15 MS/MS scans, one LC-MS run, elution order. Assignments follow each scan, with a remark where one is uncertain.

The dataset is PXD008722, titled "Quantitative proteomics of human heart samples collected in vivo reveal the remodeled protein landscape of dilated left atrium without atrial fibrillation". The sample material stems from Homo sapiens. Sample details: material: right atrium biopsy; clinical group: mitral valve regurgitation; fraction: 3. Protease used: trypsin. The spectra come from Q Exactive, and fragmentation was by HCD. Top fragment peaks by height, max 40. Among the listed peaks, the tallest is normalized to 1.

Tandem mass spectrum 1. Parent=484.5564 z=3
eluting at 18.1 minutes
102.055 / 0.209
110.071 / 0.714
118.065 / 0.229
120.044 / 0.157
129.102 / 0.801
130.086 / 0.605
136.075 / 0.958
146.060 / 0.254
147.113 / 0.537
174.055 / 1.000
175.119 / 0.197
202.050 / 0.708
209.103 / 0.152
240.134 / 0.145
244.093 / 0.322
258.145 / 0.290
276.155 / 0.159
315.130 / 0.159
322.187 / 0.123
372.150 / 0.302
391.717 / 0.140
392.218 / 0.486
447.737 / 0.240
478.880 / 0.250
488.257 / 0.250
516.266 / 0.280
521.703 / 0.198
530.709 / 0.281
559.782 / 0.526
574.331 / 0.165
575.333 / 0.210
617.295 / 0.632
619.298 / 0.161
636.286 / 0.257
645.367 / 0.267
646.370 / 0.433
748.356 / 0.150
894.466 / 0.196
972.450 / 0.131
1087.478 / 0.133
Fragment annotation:
y1	147.113
y2	276.155
y7	894.466
y7^2	447.737
y8^2	516.266
y9^2	559.782
y10^2	617.295
y1-18	129.102
y1-17	130.086
y2-18	258.145
b8-17^2	530.709
p-17^3	478.880
imm(E)	102.055
imm(H)	110.071
Rank 1: W(diox)DSHFRESVEK (90%)

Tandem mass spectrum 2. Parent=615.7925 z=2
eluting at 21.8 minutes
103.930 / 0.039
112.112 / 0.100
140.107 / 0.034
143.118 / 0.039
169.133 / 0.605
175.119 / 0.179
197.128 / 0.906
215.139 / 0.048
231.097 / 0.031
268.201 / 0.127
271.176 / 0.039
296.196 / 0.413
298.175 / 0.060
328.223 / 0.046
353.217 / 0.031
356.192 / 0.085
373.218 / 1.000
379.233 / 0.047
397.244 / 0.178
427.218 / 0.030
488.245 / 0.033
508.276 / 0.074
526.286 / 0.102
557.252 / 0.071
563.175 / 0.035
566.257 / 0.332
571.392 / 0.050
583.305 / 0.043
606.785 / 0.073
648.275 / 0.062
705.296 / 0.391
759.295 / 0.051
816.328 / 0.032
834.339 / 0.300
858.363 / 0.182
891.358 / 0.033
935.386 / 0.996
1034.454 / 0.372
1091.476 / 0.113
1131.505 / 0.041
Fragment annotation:
y1	175.119
y5	648.275
y6	705.296
y7	834.339
y9	1034.454
b2	197.128
b4	397.244
b5	526.286
b6	583.305
y7-18	816.328
b4-18	379.233
b5-18	508.276
a2	169.133
p-18^2	606.785
Rank 1: IT(-h2o)ISEGSC(cam)PER (65%); else ITIS(-h2o)EGSC(cam)PER (20%)

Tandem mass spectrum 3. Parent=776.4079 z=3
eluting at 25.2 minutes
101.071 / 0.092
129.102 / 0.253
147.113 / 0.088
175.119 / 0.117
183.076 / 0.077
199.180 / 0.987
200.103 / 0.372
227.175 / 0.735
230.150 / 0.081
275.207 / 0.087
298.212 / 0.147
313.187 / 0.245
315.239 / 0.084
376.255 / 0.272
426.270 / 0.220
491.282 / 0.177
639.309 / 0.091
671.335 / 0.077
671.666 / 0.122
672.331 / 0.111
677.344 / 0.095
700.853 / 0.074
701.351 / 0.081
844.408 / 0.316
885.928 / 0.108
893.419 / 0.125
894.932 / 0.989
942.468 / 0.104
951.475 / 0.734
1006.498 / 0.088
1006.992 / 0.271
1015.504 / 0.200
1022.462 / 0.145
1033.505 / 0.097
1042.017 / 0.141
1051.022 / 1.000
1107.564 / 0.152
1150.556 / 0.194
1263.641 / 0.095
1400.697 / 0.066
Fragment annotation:
y1	147.113
y2	275.207
y3	376.255
y4	491.282
y6	677.344
y8	893.419
y9	1022.462
y10	1150.556
y11	1263.641
y12	1400.697
y12^2	700.853
y15^2	844.408
y16^2	894.932
y17^2	951.475
y18^2	1015.504
y19^2	1051.022
y20^2	1107.564
b2	227.175
b3	298.212
b4	426.270
y1-18	129.102
y16-18^2	885.928
y17-18^2	942.468
y18-18^2	1006.498
y18-17^2	1006.992
y19-18^2	1042.017
a2	199.180
internal AQ	200.103
internal TK	230.150
internal LAQ	313.187
imm(Q)	101.071
y12^2 isotope	701.351
Rank 1: ILAQITGTEHLKESEADN(deam)TKK (99%)

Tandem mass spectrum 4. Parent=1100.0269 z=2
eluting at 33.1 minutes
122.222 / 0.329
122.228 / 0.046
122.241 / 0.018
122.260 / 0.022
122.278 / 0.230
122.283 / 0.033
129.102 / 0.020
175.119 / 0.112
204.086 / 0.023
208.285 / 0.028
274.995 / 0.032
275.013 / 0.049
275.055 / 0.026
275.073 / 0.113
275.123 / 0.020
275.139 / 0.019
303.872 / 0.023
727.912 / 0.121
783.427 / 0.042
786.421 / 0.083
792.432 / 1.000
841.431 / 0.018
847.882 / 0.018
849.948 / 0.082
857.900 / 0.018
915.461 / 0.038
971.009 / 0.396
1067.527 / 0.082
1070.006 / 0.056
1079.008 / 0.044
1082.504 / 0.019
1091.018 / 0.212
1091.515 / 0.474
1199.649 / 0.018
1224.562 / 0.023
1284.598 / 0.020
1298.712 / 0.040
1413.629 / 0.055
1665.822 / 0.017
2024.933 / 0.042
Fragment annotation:
y1	175.119
y7	786.421
y8	915.461
y11	1199.649
y12	1298.712
y13^2	727.912
y14^2	792.432
y15^2	849.948
y17^2	971.009
b11	1284.598
b12	1413.629
b18	2024.933
y14-18^2	783.427
y15-17^2	841.431
p-18^2	1091.018
p-17^2	1091.515
Rank 1: C(pyrocam)DLEDERVVGKEQGQNLAR (75%)

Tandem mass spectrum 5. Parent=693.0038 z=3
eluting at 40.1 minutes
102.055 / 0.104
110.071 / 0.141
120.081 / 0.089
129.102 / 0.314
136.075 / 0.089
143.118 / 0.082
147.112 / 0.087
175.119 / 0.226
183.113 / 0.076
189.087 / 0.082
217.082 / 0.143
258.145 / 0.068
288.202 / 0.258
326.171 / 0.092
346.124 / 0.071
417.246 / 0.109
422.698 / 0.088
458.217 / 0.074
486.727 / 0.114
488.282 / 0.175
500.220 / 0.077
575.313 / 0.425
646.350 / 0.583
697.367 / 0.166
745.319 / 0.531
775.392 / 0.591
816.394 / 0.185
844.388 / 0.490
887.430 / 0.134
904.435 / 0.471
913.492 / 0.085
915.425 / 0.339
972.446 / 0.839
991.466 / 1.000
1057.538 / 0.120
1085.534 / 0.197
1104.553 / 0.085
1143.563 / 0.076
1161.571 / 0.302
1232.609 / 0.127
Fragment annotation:
y1	175.119
y2	288.202
y3	417.246
y4	488.282
y5	575.313
y6	646.350
y7	775.392
y8	904.435
y9	991.466
y10	1104.553
y11	1161.571
y12	1232.609
b4	500.220
b7	745.319
b8	844.388
b8^2	422.698
b9	915.425
b9^2	458.217
b10	972.446
b10^2	486.727
b11	1085.534
y11-18	1143.563
a8	816.394
a9	887.430
a11	1057.538
internal ST	189.087
internal SE	217.082
internal TGV	258.145
internal SEE	346.124
imm(E)	102.055
Rank 1: NRNN(deam)STGVAGLSEEASAELR via the M+1 peak (35%); else NRN(deam)NSTGVAGLSEEASAELR via the M+1 peak (35%); else N(deam)RNNSTGVAGLSEEASAELR via the M+1 peak (20%)

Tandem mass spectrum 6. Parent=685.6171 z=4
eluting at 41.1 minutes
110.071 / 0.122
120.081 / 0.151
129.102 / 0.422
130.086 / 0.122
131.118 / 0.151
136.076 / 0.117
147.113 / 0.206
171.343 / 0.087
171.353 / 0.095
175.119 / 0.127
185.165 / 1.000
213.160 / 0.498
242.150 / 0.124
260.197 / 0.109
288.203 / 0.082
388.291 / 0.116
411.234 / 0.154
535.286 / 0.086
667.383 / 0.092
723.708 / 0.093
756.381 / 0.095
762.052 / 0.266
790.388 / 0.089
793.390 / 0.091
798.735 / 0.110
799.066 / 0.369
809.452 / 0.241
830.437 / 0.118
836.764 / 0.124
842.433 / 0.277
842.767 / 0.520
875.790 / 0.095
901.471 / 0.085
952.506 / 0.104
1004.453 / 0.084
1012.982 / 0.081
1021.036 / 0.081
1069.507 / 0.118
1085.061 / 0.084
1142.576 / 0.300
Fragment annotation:
y1	147.113
y2	260.197
y3	388.291
y15^2	952.506
y16^2	1021.036
y18^2	1085.061
y18^3	723.708
y19^2	1142.576
y19^3	762.052
y21^3	842.433
b2	213.160
y1-18	129.102
y1-17	130.086
a2	185.165
internal LQ	242.150
imm(H)	110.071
imm(F)	120.081
imm(Y)	136.076
y21^3 isotope	842.767
Rank 1: IVLQN(deam)GAHEVFNHREVNYIDKIK via the M+2 peak (90%)

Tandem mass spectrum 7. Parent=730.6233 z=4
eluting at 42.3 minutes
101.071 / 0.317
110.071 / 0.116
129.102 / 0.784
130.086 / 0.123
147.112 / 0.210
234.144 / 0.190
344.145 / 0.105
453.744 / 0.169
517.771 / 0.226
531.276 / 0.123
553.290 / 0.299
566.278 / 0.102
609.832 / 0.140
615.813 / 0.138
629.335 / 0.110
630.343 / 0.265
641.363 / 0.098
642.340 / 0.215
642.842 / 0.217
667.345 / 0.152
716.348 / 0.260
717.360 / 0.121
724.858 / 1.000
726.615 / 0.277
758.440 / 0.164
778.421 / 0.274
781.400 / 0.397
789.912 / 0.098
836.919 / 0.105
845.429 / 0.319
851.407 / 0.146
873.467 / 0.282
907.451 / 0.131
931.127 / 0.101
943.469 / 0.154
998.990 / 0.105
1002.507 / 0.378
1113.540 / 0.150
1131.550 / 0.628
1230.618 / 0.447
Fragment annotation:
y1	147.112
y2	234.144
y5	531.276
y6	630.343
y7	758.440
y8	873.467
y9	1002.507
y10	1131.550
y10^2	566.278
y11	1230.618
y11^2	615.813
y15^2	851.407
y17^2	943.469
y24^3	907.451
y25^3	931.127
b6	641.363
b7	778.421
b8^2	453.744
b9^2	517.771
b10^2	553.290
b11^2	609.832
b12^2	667.345
b13^2	724.858
b14^2	781.400
b15^2	845.429
y1-18	129.102
y1-17	130.086
y10-18	1113.540
y18-17^2	998.990
b13-17^2	716.348
b15-17^2	836.919
internal LDD	344.145
imm(Q)	101.071
imm(H)	110.071
Rank 1: KALQEAHQQALDDLQVEEDKVN(-nh3)SLSK (70%)

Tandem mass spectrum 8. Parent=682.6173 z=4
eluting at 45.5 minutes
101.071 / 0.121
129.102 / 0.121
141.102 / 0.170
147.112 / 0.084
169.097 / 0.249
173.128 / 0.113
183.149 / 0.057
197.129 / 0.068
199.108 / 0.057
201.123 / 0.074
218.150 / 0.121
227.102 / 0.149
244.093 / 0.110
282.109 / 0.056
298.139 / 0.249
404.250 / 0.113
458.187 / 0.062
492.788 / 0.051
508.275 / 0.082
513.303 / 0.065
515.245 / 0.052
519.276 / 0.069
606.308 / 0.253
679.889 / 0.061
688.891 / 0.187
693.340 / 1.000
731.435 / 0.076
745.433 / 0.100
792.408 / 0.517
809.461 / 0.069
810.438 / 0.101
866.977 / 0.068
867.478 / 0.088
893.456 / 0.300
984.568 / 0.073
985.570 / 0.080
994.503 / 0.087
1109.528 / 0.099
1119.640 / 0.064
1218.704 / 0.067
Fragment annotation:
y1	147.112
y2	218.150
y4	404.250
y5	519.276
y6	606.308
y7	693.340
y8	792.408
y9	893.456
y10	994.503
y11	1109.528
b2	169.097
b3	298.139
b5	508.275
b8	810.438
b11	1119.640
b12	1218.704
b14^2	688.891
b15^2	745.433
b16^2	809.461
b17^2	866.977
y1-18	129.102
y2-17	201.123
b14-18^2	679.889
a2	141.102
internal PV	197.129
internal PE-28	199.108
internal PE	227.102
internal QD	244.093
internal PISSK	513.303
imm(Q)	101.071
b17^2 isotope	867.478
Rank 1: APEPISSKPVIVTGLQDTTVSSDSVAK via the M+1 peak (99%)

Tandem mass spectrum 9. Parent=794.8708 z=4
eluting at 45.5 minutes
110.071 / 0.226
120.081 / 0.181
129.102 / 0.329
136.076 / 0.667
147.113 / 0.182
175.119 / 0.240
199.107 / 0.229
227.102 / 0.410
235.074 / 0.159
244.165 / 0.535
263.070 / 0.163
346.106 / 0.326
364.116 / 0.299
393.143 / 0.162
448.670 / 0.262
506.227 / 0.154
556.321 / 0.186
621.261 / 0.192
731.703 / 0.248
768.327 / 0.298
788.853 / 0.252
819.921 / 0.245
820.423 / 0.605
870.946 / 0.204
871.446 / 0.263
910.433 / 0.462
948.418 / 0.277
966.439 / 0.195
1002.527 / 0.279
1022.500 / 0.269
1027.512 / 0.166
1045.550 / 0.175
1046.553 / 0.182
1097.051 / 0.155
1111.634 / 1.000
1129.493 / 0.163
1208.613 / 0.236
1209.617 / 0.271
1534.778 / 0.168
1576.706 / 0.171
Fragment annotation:
y1	147.113
y2	244.165
y15^2	910.433
b5	621.261
b6	768.327
b8	966.439
b9	1129.493
y1-18	129.102
b8-18	948.418
imm(H)	110.071
imm(F)	120.081
imm(Y)	136.076
Rank 1: HQ(deam)PQEFPTYVEPTNDEIC(cam)EAFRKDPK (55%); else HQPQ(deam)EFPTYVEPTNDEIC(cam)EAFRKDPK (30%)

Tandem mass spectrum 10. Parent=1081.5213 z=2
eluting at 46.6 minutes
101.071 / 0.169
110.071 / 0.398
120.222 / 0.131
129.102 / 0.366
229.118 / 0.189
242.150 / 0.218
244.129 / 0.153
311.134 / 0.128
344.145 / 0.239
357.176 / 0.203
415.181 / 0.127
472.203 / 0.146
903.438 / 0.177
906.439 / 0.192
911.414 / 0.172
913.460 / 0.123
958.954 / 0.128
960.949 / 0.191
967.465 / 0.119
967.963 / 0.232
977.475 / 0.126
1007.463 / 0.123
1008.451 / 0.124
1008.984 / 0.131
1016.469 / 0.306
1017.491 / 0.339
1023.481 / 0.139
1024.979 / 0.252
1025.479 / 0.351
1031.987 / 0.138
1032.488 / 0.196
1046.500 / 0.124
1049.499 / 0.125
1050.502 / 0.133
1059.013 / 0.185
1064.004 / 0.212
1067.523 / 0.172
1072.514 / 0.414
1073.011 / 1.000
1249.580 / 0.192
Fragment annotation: none
Rank 1: unidentified

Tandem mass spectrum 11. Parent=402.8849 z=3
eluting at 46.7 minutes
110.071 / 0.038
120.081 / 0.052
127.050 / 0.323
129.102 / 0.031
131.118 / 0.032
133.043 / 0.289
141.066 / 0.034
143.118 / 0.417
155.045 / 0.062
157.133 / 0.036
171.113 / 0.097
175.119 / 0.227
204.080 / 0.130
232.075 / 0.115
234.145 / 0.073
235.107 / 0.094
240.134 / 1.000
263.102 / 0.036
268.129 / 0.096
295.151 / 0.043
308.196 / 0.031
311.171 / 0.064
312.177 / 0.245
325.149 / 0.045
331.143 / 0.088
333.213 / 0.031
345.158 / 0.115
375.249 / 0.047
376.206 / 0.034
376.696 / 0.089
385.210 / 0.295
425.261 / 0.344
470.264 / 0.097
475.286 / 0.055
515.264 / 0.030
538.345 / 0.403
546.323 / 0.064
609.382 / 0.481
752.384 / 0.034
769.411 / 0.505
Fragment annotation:
y1	175.119
y2	312.177
y3	425.261
y4	538.345
y5	609.382
y6	769.411
y6^2	385.210
y8^2	470.264
b2	155.045
b3	268.129
b4	325.149
y2-17	295.151
y6-17	752.384
y6-17^2	376.696
a2	127.050
a3	240.134
internal GL-28	143.118
internal GL	171.113
internal C(cam)A-28	204.080
internal C(cam)A	232.075
internal GLC(cam)	331.143
internal LC(cam)A	345.158
imm(H)	110.071
imm(C(cam))	133.043
Rank 1: D(-h2o)GLGLC(cam)ALIHR (85%)

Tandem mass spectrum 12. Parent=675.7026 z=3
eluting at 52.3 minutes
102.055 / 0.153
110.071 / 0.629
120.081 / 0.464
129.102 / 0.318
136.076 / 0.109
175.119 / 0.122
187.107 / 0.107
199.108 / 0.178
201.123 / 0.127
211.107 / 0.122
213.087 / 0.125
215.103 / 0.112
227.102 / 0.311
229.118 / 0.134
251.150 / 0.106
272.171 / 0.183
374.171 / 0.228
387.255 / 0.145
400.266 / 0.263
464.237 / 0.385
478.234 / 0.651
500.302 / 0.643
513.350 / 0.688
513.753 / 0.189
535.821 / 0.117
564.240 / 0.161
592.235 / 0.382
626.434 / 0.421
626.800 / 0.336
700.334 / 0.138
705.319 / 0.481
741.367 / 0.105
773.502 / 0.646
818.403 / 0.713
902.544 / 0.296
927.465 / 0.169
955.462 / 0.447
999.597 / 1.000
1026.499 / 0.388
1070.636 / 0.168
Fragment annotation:
y1	175.119
y2	272.171
y3	400.266
y4	513.350
y5	626.434
y6	773.502
y6^2	387.255
y7	902.544
y8	999.597
y8^2	500.302
y9	1070.636
y9^2	535.821
b2	211.107
b5	592.235
b6	705.319
b7	818.403
b8	955.462
b8^2	478.234
b9	1026.499
b9^2	513.753
b11^2	626.800
b12^2	700.334
a5	564.240
a8	927.465
internal PE-28	199.108
internal PE	227.102
internal HL	251.150
internal PEF	374.171
imm(E)	102.055
imm(H)	110.071
imm(F)	120.081
Rank 1: LN(-nh3)EDHLLHAPEFIIKPR (70%)

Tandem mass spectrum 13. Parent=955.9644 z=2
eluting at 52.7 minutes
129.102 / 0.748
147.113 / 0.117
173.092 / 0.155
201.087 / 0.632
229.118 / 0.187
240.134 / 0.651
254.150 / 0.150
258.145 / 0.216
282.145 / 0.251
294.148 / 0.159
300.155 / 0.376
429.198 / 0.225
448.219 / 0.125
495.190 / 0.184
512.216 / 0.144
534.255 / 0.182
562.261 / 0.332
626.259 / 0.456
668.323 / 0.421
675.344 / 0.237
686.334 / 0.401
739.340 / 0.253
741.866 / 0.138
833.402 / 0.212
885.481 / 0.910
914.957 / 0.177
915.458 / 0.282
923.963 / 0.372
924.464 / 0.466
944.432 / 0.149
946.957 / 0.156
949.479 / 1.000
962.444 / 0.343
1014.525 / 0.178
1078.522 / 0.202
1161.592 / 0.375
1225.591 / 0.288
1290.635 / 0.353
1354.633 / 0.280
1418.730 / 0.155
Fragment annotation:
y1	147.113
y2	294.148
y3	512.216
y4	626.259
y5	739.340
y7	949.479
y8	1078.522
y9	1225.591
y10	1354.633
y11^2	741.866
b2	201.087
b3	300.155
b4	429.198
b6	686.334
b7	833.402
b8	962.444
y1-18	129.102
y3-64	448.219
y3-17	495.190
y4-64	562.261
y5-64	675.344
y7-64	885.481
y8-64	1014.525
y9-64	1161.592
y10-64	1290.635
y11-64	1418.730
b3-18	282.145
b6-18	668.323
b8-18	944.432
a2	173.092
p-64^2	923.963
p-18^2	946.957
internal VE	229.118
internal EK-18	240.134
internal EK	258.145
internal EKEF	534.255
p-64^2 isotope	924.464
Rank 1: EAVEKEFEPLLNW(diox)M(ox)K (90%)

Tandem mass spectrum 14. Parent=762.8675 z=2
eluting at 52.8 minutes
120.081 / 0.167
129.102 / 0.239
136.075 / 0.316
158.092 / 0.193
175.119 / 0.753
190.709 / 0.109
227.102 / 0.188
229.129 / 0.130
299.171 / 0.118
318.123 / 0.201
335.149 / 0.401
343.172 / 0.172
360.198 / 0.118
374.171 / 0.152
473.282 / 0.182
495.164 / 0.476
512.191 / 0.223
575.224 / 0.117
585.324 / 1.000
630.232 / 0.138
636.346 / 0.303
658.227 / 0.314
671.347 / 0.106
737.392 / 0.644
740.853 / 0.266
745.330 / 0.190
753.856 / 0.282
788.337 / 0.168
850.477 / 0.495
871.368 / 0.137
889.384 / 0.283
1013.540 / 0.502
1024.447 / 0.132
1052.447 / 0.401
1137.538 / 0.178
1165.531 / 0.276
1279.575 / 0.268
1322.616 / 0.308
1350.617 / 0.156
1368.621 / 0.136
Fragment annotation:
y1	175.119
y3	360.198
y4	473.282
y5	636.346
y6	737.392
y7	850.477
y8	1013.540
y9^2	585.324
b4	512.191
b6	788.337
b7	889.384
b8	1052.447
b9	1165.531
b10	1279.575
b11	1350.617
y1-17	158.092
y2-17	229.129
y3-17	343.172
b4-17	495.164
b5-17	658.227
b7-18	871.368
a8	1024.447
a9	1137.538
a11	1322.616
p-18^2	753.856
internal LNA	299.171
imm(Y)	136.075
Rank 1: C(pyrocam)PDRYLTYLNAR (70%)

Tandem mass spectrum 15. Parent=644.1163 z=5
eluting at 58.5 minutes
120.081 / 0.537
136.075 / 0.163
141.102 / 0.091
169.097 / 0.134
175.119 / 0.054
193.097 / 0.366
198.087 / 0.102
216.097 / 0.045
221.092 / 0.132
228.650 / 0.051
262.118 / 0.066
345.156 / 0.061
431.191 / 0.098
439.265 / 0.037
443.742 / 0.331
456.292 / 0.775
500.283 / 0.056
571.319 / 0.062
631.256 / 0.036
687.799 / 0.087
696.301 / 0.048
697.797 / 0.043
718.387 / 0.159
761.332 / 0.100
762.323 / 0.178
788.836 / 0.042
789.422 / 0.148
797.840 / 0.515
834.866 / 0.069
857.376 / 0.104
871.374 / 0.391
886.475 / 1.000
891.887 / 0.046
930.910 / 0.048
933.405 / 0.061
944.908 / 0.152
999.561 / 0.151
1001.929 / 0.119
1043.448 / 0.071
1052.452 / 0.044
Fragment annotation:
y1	175.119
y4	456.292
y4^2	228.650
y5	571.319
y6	718.387
y7	789.422
y8	886.475
y8^2	443.742
y9	999.561
y9^2	500.283
b2	221.092
b13^2	697.797
b14^2	762.323
b15^2	797.840
b16^2	871.374
b17^2	944.908
b18^2	1001.929
b19^2	1052.452
y4-17	439.265
b15-18^2	788.836
b19-18^2	1043.448
a2	193.097
internal PA-28	141.102
internal PA	169.097
internal NT-18	198.087
internal NT	216.097
internal FN	262.118
internal PAFD	431.191
imm(F)	120.081
imm(Y)	136.075
Rank 1: GYLEDEHAAAHAEEAFFNTILPAFDPALR via the M+1 peak (99%)